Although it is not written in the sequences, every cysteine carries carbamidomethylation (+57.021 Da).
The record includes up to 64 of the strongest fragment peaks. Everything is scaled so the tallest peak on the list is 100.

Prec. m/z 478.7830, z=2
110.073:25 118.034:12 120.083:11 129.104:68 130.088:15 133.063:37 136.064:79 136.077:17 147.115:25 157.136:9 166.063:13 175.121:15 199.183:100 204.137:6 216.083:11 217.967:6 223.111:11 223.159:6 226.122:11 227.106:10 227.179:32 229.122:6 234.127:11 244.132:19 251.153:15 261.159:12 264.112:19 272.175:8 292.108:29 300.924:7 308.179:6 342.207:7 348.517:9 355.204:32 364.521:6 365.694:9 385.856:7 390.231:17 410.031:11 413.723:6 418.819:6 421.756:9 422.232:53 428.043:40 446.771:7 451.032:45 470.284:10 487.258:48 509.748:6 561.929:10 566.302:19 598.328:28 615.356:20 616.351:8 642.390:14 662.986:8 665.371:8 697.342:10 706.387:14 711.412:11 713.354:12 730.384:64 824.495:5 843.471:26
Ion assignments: 133.06 is y1, 261.16 is y2, 487.26 is y4, 244.13 is y4 2+, 615.36 is y5, 308.18 is y5 2+, 730.38 is y6, 365.69 is y6 2+, 843.47 is y7, 422.23 is y7 2+, 227.18 is b2, 342.21 is b3, 824.50 is b7, 598.33 is y5-NH3, 713.35 is y6-NH3, 413.72 is y7-NH3 2+, 199.18 is a2, 355.20 is KPE internal
Sequence: LLDKPEKN (high)
Modifications: none
Monoisotopic mass: 955.5338 Da
Precursor mass error: +18.4 ppm
Explained intensity: 42%
Bond coverage: 6 of 7
From protein: Polyribonucleotide nucleotidyltransferase (pnp, A0A1D2KHP7)
Protein positions: 696-703
Organism: Brochothrix thermosphacta
Observed mass: 955.551 Da
Termini: one end was not made by the enzyme

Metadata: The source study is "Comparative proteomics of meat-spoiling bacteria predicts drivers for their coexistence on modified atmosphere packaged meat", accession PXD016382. Sample details: material: bacterial cells; medium: meat simulation medium; time: exponential growth phase. Protease for the digest: trypsin. Data were collected with HCD fragmentation on Q Exactive HF-X.